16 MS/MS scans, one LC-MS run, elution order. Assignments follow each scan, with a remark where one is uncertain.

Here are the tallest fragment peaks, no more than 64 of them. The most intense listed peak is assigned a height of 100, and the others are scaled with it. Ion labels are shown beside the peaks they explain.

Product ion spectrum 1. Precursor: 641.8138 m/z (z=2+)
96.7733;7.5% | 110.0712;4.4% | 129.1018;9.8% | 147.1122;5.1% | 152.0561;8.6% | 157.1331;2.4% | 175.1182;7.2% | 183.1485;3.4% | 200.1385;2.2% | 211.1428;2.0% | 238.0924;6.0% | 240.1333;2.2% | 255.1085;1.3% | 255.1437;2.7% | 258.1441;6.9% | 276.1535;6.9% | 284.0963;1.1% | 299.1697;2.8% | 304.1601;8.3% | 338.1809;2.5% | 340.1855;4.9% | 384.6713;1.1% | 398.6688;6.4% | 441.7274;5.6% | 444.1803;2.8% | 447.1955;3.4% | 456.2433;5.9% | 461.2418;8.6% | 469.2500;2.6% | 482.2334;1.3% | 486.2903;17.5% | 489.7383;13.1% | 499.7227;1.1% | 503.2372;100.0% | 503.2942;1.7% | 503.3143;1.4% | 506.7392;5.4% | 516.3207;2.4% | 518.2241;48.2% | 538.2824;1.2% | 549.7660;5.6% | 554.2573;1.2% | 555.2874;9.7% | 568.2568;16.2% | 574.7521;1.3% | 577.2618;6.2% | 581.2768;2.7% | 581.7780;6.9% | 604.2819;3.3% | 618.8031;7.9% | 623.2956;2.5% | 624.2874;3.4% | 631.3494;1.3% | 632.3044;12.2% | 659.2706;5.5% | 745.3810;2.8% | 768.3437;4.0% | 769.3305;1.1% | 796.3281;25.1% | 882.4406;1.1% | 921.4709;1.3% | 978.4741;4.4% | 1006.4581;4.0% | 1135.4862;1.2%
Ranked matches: not identified

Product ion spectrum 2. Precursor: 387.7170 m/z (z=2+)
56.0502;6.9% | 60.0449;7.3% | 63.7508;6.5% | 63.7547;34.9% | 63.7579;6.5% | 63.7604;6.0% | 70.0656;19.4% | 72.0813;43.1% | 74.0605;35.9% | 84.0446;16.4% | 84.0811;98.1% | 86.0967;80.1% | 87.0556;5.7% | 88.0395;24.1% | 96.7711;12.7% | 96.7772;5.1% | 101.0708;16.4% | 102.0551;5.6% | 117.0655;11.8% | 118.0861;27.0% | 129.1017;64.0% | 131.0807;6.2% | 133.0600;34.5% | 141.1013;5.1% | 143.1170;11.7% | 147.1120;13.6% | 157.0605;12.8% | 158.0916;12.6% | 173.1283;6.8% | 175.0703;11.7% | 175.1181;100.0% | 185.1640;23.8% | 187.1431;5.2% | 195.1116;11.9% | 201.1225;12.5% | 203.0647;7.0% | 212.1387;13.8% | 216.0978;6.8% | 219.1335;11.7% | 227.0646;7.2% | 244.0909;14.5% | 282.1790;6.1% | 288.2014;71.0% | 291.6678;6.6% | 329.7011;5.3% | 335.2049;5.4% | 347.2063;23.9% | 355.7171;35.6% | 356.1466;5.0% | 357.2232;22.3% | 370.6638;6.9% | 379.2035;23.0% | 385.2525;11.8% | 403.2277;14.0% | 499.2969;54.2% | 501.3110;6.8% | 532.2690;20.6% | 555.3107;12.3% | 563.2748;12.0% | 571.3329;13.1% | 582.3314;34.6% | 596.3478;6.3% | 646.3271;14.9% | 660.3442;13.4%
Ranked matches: unidentified

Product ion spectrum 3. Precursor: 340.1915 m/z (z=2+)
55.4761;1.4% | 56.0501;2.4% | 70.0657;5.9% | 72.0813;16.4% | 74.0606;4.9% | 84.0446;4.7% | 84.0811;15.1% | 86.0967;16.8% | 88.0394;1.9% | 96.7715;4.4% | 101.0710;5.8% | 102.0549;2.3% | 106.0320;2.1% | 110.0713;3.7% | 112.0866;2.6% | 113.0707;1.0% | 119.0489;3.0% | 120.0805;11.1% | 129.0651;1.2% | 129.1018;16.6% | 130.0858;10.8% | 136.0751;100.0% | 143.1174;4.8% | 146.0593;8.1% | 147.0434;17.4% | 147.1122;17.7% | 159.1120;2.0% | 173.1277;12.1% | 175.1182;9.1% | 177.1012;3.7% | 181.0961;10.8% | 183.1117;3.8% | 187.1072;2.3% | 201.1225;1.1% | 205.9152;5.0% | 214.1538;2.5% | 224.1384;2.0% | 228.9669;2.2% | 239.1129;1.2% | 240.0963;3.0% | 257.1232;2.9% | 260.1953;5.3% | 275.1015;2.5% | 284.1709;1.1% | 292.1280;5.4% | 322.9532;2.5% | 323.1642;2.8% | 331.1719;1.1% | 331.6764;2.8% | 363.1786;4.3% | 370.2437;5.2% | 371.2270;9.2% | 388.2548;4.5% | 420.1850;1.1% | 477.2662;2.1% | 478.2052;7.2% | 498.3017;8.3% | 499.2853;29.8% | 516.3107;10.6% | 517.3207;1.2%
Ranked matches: no reliable match

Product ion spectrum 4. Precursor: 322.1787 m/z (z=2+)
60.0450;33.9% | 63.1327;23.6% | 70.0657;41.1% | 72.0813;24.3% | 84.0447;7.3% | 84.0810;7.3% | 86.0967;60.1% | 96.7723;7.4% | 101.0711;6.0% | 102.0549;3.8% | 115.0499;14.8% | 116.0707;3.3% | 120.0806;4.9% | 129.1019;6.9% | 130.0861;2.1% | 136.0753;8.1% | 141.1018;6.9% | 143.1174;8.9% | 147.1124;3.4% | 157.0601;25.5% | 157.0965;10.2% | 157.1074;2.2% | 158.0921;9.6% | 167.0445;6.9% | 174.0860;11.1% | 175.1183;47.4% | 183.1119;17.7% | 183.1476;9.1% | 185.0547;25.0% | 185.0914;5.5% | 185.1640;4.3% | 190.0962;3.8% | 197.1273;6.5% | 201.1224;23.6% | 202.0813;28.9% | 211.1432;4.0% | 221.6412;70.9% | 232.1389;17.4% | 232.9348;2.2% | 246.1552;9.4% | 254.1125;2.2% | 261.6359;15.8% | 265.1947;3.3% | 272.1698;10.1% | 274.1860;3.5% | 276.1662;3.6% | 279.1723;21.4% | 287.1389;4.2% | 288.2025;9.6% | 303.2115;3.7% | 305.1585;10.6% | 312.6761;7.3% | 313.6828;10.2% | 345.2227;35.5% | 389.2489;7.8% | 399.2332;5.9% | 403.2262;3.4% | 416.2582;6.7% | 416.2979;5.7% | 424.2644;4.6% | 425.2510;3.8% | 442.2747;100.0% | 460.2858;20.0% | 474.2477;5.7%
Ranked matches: unassigned

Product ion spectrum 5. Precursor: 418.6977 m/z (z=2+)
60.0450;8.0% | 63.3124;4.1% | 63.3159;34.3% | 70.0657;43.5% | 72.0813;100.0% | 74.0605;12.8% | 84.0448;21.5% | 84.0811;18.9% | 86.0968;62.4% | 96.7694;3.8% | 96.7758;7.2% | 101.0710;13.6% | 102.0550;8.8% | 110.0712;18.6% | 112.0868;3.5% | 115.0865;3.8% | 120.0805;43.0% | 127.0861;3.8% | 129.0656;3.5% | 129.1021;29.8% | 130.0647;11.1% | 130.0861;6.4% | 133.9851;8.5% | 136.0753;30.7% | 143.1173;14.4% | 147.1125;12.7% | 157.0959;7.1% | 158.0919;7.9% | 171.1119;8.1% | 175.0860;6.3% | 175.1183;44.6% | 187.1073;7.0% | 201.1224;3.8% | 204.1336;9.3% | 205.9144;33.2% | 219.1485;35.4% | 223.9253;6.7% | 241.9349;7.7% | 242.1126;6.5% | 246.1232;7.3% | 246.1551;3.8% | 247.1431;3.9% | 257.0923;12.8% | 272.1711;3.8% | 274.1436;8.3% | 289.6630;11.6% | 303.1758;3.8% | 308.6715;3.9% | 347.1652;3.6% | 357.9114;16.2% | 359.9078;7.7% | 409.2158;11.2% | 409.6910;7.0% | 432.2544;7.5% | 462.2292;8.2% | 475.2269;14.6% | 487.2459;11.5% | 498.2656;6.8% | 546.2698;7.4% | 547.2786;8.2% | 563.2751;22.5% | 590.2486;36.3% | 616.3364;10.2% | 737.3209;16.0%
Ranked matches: no reliable match

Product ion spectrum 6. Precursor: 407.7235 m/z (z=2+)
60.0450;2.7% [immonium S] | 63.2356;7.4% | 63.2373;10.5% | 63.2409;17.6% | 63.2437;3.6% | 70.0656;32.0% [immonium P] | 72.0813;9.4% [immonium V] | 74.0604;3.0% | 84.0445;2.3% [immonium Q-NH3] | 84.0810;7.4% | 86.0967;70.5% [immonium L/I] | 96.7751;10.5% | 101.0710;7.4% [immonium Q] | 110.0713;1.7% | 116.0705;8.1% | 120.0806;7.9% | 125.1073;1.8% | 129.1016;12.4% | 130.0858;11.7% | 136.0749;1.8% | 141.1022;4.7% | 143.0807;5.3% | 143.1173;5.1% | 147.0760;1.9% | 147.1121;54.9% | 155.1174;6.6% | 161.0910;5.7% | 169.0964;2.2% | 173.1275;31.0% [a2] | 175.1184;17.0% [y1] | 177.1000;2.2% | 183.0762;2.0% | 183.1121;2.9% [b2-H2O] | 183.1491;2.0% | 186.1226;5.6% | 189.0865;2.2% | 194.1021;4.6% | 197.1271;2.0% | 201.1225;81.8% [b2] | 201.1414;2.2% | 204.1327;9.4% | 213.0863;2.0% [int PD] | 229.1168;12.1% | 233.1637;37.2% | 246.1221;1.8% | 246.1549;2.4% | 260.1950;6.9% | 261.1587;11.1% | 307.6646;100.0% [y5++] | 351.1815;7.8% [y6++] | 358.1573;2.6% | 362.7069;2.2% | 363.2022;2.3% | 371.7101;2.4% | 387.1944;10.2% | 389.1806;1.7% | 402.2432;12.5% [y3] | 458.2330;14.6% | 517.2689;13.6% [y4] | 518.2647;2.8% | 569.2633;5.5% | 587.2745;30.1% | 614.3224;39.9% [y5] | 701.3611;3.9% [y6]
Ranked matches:
1) LSPDQVR, probability 60%

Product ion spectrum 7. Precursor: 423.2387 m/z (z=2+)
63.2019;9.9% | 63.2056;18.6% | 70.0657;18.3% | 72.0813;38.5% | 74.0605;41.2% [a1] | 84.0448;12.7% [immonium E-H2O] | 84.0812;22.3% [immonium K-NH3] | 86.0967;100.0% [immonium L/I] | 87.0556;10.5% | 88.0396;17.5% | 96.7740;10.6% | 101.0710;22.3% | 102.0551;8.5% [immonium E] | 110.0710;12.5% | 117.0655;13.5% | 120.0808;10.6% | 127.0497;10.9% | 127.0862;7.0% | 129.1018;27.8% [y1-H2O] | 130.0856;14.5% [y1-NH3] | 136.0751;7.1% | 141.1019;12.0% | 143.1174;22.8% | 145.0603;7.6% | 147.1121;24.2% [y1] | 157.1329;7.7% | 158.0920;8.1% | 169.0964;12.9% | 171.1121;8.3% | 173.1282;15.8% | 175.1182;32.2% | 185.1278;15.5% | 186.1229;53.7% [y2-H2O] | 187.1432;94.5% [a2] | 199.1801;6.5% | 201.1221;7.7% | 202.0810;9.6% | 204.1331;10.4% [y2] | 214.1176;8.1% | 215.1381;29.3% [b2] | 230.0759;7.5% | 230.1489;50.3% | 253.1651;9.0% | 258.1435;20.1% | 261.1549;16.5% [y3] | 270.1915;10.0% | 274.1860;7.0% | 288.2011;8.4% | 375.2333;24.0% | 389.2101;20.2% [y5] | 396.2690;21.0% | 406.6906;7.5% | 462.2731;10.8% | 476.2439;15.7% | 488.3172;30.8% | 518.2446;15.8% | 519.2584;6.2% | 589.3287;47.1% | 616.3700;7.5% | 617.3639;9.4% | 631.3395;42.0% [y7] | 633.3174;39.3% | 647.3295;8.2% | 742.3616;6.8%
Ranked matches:
1) TLIEGAGGK, probability 80%

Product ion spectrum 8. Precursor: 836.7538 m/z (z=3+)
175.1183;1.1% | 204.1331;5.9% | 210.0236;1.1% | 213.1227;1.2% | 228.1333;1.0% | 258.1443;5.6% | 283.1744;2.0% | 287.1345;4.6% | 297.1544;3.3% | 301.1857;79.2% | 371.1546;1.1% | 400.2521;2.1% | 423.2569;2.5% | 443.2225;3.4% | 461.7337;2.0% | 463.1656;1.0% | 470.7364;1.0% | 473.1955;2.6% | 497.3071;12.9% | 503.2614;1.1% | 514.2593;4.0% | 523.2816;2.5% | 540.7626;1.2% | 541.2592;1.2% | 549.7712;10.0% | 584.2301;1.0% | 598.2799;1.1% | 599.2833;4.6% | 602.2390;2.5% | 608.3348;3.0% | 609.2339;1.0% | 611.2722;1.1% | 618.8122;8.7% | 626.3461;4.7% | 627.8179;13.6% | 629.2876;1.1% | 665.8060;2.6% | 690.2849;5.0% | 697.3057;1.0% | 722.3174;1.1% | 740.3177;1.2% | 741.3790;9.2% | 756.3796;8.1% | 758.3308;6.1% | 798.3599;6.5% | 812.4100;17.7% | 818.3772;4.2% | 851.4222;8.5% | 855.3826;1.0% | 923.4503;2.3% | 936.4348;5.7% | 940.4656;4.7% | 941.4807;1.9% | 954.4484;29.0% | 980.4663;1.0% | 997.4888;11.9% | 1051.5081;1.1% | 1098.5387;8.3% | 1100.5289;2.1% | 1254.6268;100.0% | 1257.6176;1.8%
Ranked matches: no confident match

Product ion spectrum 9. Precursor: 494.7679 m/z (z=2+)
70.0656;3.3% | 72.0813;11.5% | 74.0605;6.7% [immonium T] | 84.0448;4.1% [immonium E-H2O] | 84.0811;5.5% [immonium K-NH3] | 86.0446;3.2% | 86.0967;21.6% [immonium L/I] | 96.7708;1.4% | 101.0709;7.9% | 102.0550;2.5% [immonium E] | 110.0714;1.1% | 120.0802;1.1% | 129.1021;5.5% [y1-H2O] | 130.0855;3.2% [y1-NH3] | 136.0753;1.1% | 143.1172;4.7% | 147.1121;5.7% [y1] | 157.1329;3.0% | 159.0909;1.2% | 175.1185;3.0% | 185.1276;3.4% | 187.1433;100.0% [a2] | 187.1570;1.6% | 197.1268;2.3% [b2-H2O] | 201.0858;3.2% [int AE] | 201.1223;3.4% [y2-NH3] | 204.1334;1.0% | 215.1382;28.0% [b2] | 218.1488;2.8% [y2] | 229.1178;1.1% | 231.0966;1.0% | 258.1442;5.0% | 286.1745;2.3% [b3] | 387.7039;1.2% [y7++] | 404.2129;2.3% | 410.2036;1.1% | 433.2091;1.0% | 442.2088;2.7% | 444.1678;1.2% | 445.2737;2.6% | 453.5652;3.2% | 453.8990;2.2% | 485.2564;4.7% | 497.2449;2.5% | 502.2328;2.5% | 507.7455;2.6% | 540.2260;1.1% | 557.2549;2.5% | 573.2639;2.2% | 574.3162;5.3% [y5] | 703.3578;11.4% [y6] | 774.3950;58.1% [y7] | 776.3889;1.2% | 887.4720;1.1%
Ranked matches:
1) LTAEIENAK, probability 70%

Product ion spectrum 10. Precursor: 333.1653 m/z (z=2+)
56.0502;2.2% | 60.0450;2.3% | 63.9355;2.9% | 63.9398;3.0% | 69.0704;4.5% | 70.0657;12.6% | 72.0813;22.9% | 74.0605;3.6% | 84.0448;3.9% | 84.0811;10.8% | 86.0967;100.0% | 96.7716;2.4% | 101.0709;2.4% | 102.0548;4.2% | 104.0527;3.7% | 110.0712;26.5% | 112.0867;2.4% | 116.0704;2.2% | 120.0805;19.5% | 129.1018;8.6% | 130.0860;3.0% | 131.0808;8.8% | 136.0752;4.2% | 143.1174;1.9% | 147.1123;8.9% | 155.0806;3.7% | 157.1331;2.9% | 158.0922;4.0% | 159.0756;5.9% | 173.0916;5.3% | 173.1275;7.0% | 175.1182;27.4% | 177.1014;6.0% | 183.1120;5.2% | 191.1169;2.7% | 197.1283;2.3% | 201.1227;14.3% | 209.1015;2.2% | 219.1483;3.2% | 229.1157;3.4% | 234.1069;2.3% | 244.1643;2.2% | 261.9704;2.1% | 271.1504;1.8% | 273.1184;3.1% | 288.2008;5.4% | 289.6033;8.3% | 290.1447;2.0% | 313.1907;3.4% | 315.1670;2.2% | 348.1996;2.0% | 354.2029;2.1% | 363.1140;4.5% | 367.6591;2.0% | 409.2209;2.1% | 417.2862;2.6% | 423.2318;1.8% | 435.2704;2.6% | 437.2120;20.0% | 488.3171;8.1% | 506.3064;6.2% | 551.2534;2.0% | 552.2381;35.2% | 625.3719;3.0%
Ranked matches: not identified

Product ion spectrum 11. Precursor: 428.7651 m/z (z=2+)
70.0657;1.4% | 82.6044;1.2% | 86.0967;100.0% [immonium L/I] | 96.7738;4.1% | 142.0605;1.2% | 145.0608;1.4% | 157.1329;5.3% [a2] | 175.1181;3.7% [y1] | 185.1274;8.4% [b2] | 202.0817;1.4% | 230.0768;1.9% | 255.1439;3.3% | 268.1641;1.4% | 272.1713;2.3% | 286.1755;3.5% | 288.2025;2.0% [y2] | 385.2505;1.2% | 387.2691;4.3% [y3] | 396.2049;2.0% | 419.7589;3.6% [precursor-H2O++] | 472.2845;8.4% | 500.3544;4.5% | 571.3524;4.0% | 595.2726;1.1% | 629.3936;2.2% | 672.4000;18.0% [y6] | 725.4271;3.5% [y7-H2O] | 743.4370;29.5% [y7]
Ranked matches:
1) IAGLDVLR, probability 80%

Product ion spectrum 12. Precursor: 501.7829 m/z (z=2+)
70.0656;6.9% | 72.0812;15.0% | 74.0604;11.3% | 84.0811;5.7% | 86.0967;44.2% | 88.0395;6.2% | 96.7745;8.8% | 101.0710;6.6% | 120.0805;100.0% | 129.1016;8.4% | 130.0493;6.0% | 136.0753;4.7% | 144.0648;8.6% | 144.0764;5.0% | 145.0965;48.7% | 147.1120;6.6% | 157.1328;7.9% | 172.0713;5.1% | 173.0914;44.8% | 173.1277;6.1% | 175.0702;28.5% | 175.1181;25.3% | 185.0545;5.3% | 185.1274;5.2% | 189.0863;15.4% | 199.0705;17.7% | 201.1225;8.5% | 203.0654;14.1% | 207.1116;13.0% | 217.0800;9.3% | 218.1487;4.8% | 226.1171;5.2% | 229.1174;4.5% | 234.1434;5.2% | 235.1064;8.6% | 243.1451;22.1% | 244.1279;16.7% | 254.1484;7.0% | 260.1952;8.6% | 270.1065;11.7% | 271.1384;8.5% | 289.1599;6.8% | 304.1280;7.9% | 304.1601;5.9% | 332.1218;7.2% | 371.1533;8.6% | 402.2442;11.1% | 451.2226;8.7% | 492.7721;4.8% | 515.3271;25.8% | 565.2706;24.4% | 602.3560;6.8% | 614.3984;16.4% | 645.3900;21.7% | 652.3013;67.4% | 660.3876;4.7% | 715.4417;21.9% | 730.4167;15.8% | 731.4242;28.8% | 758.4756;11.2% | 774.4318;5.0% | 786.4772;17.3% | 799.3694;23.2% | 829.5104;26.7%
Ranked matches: unknown

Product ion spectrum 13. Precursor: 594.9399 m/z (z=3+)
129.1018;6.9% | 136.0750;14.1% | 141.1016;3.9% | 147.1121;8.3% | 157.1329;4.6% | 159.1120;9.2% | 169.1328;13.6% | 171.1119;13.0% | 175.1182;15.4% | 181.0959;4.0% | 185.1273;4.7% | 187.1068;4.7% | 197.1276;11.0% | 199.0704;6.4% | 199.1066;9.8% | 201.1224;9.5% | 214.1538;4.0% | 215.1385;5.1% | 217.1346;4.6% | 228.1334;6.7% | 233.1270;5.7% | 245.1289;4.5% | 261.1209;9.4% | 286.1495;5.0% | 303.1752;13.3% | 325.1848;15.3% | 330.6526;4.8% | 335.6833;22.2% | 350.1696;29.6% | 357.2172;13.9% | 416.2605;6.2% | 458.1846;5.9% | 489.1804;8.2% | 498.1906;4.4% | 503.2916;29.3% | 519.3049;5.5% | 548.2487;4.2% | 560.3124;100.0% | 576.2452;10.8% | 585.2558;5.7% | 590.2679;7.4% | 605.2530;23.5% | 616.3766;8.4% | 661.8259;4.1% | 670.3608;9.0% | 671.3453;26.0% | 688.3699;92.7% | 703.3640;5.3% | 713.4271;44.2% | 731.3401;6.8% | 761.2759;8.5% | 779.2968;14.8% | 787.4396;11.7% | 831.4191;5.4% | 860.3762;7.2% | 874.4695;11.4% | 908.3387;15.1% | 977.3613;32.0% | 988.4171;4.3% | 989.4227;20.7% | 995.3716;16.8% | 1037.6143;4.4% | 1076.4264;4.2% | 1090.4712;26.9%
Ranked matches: no confident match

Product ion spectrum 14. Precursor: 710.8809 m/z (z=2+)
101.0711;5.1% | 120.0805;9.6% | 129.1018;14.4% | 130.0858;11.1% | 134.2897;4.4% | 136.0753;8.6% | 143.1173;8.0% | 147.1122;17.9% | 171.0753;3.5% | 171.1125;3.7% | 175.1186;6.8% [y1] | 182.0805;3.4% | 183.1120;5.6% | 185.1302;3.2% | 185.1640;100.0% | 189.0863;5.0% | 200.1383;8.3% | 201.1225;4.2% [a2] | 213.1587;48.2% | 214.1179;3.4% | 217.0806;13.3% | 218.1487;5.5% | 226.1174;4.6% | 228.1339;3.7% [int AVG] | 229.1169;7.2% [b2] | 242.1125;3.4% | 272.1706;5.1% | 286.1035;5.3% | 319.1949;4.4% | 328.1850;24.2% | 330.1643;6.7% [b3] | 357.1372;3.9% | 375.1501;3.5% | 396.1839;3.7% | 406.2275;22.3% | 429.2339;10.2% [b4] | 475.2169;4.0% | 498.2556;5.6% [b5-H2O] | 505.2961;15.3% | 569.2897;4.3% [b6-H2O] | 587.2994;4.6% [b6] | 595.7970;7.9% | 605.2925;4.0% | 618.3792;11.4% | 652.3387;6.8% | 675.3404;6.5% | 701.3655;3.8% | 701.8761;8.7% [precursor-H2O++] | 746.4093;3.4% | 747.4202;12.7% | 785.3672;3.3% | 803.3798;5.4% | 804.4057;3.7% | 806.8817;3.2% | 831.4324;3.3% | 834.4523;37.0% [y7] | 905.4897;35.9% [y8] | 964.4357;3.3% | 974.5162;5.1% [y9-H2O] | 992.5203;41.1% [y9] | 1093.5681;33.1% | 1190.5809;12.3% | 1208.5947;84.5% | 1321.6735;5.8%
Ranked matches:
1) EVTVSAVGRVM(ox)TR, probability 20%
2) EVTVSVAGRVM(ox)TR, probability 20%
The order of two neighbouring residues is in doubt.

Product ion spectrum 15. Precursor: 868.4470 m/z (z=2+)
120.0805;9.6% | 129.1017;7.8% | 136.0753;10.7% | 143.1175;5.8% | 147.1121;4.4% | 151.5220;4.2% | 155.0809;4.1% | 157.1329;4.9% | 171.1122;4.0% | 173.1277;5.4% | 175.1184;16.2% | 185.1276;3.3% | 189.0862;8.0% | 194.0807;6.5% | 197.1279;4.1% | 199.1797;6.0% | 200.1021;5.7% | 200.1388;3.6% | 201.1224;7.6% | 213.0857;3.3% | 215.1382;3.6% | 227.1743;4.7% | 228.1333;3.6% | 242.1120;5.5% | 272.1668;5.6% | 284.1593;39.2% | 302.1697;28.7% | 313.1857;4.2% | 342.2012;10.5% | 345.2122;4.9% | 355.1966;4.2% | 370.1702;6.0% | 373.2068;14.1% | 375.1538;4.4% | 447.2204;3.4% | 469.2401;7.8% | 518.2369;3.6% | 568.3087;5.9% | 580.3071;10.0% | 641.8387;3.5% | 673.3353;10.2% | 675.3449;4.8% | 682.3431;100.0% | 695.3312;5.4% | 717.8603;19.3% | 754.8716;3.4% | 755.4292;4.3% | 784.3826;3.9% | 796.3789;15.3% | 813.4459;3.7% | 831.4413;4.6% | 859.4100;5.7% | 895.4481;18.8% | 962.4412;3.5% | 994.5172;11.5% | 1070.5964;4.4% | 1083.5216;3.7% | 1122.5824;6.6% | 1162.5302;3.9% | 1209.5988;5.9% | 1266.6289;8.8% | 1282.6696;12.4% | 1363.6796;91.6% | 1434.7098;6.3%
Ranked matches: not identified

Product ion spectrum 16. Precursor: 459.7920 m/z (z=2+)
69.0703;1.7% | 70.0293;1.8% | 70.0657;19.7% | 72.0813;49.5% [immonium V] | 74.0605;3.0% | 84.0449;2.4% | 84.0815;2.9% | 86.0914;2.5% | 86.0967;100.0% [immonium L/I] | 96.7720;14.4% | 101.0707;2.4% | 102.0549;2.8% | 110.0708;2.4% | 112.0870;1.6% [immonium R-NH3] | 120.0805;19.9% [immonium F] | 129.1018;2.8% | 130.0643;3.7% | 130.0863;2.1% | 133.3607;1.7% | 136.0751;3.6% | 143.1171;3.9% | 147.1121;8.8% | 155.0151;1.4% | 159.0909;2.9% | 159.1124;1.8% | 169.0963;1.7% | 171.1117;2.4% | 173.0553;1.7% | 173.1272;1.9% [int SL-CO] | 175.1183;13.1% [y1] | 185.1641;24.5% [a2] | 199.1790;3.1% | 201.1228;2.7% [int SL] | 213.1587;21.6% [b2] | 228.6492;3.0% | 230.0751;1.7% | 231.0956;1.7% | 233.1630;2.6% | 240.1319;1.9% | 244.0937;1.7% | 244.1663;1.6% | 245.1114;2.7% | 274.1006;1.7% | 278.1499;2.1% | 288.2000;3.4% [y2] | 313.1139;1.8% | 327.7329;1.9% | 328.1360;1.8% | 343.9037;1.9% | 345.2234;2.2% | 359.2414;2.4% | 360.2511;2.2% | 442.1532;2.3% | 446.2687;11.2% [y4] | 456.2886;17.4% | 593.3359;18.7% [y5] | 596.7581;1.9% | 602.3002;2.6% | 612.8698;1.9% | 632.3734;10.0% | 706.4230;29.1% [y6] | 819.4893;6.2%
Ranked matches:
1) VLLFASLR, probability 75%

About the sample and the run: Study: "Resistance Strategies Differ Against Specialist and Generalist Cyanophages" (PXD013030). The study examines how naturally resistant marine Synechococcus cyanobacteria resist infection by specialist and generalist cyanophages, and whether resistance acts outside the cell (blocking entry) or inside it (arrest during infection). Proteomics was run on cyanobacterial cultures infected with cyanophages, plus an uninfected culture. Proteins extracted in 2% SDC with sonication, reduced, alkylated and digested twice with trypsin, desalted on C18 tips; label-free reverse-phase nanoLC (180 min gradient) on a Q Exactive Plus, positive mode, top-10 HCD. Sample details: organism: Synechococcus; treatment: cyanophage infection. The digestion used trypsin. Peptide fragmentation: HCD.